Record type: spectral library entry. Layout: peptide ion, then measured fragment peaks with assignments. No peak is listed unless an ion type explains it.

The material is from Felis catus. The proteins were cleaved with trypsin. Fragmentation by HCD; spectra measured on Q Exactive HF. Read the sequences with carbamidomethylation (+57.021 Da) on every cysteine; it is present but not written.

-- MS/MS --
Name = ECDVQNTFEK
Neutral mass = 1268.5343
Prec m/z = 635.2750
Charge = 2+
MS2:
88.040:57 D immonium
101.072:37 Q immonium
102.056:46 a1
120.081:49 F immonium
129.103:66 y1-H2O
130.087:39 y1-NH3
147.113:83 y1
272.071:69 b2-H2O
387.097:100 b3-H2O
423.220:33 y3
638.317:45 y5
749.348:36 y6-NH3
766.369:31 y6
980.464:30 y8
Estimated probability: 0.99

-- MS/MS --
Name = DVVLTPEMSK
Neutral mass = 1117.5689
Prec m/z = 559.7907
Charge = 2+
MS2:
84.045:23 E-H2O immonium
86.097:50 L/I immonium
102.056:25 E immonium
129.102:33 y1-H2O
130.087:16 y1-NH3
147.113:39 y1
187.108:100 a2
215.103:53 b2
591.283:34 y5
692.327:19 y6
805.426:20 y7
Estimated probability: 0.99

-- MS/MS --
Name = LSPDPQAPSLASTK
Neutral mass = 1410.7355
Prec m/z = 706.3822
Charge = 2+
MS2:
101.071:23 Q immonium
129.103:34 y1-H2O
130.087:27 y1-NH3
147.113:44 y1
173.128:26 a2
201.123:60 b2
297.157:43 internal PQA
300.119:14 internal SPD
335.192:19 y3
406.232:15 y4
491.762:22 y10-NH3++
500.277:100 y10++
703.401:91 y7
774.437:71 y8
885.466:14 y9-NH3
902.491:15 y9
999.553:63 y10
Estimated probability: 0.99